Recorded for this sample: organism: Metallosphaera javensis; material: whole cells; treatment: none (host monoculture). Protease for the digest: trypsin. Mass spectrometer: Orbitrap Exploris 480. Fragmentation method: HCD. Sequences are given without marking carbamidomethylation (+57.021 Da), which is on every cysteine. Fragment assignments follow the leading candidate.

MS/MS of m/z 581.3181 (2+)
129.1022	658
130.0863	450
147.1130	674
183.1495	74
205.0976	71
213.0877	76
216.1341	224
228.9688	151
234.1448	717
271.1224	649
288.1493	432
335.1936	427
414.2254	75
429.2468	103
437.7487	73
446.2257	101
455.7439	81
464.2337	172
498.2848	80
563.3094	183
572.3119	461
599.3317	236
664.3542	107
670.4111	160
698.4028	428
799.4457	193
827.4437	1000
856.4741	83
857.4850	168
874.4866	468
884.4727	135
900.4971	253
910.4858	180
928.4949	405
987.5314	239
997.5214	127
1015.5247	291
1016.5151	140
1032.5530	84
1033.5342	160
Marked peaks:
| m/z | ion |
|---|---|
| 147.1130 | y1 |
| 234.1448 | y2 |
| 335.1936 | y3 |
| 464.2337 | y4 |
| 563.3094 | y5 |
| 664.3542 | y6 |
| 874.4866 | y8 |
| 437.7487 | y8^2 |
| 288.1493 | b2 |
| 498.2848 | b4 |
| 599.3317 | b5 |
| 698.4028 | b6 |
| 827.4437 | b7 |
| 414.2254 | b7^2 |
| 928.4949 | b8 |
| 1015.5247 | b9 |
| 129.1022 | y1-18 |
| 130.0863 | y1-17 |
| 216.1341 | y2-18 |
| 446.2257 | y4-18 |
| 856.4741 | y8-18 |
| 271.1224 | b2-17 |
| 910.4858 | b8-18 |
| 455.7439 | b8-18^2 |
| 997.5214 | b9-18 |
| 670.4111 | a6 |
| 799.4457 | a7 |
| 900.4971 | a8 |
| 987.5314 | a9 |
| 572.3119 | prec-18^2 |
Rank 1: MRPLTVETSK [0.99]
Modified residues: none | Molecular formula: C49H88N14O16S | Calculated mass: 1160.6223 Da | Error: -0.6 ppm | Matched intensity: 89% | Bonds covered: 7 of 9 | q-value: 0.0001 | Neutral mass: 1160.622 Da | Order not shown by the fragments: M1-R2, P3-L4